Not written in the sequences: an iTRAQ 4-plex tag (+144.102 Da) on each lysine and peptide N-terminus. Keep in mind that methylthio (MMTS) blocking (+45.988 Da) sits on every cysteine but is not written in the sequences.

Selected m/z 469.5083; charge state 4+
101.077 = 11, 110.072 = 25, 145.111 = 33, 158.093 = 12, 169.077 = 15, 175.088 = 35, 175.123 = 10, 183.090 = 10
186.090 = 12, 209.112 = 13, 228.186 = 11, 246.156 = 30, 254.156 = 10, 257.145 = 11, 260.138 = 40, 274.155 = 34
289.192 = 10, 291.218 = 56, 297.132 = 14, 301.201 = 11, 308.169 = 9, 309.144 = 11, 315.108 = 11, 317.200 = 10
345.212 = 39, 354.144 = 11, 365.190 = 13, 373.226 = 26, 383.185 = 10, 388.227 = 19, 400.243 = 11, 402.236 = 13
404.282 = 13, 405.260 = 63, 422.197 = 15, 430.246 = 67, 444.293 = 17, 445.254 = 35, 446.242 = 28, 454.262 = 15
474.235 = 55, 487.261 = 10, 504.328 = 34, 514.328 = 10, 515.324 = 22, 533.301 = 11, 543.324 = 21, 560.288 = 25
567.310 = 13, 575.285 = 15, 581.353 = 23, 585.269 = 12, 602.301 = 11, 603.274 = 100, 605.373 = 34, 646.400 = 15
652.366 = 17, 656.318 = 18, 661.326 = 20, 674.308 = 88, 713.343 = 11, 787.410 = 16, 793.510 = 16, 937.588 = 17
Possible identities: {"EAEEALGQANITVNK": "firm, 99%"}
Modified residues: only the fixed ones; Calculated mass: 1873.9989 Da; Precursor mass error: +2.8 ppm; Intensity explained: 43%; Cleavages seen: 9 of 14; Organism: Acidithiobacillus ferrooxidans
Explained peaks:
101.077 = 11 ?, 110.072 = 25 ?, 145.111 = 33 intact tag, 158.093 = 12 ?, 169.077 = 15 ?, 175.088 = 35 ?, 175.123 = 10 ?, 183.090 = 10 ?
186.090 = 12 ?, 209.112 = 13 ?, 228.186 = 11 ?, 246.156 = 30 a(1), 254.156 = 10 ?, 257.145 = 11 ?, 260.138 = 40 ?, 274.155 = 34 b(1)
289.192 = 10 ?, 291.218 = 56 y(1), 297.132 = 14 ?, 301.201 = 11 ?, 308.169 = 9 ?, 309.144 = 11 ?, 315.108 = 11 ?, 317.200 = 10 a(2)
345.212 = 39 ?, 354.144 = 11 ?, 365.190 = 13 ?, 373.226 = 26 ?, 383.185 = 10 ?, 388.227 = 19 y(2)-NH3, 400.243 = 11 ?, 402.236 = 13 ?
404.282 = 13 ?, 405.260 = 63 y(2), 422.197 = 15 ?, 430.246 = 67 ?, 444.293 = 17 ?, 445.254 = 35 ?, 446.242 = 28 a(3), 454.262 = 15 ?
474.235 = 55 b(3), 487.261 = 10 ?, 504.328 = 34 y(3), 514.328 = 10 ?, 515.324 = 22 ?, 533.301 = 11 ?, 543.324 = 21 ?, 560.288 = 25 ?
567.310 = 13 ?, 575.285 = 15 a(4), 581.353 = 23 ?, 585.269 = 12 b(4)-H2O, 602.301 = 11 ?, 603.274 = 100 b(4), 605.373 = 34 y(4), 646.400 = 15 ?
652.366 = 17 ?, 656.318 = 18 ?, 661.326 = 20 ?, 674.308 = 88 b(5), 713.343 = 11 ?, 787.410 = 16 b(6), 793.510 = 16 ?, 937.588 = 17 ?

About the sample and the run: In terms of species, the sample is from Acidithiobacillus ferrooxidans ATCC 53993. Recorded for this sample: strain: ATCC 53993; material: cells; itraq mix: control (114), adapted to 100 mM CdSO4 (115), 60 min shock in 75 mM CdSO4 (116). Peptides were produced with trypsin as the protease. Instrument used: TripleTOF 5600.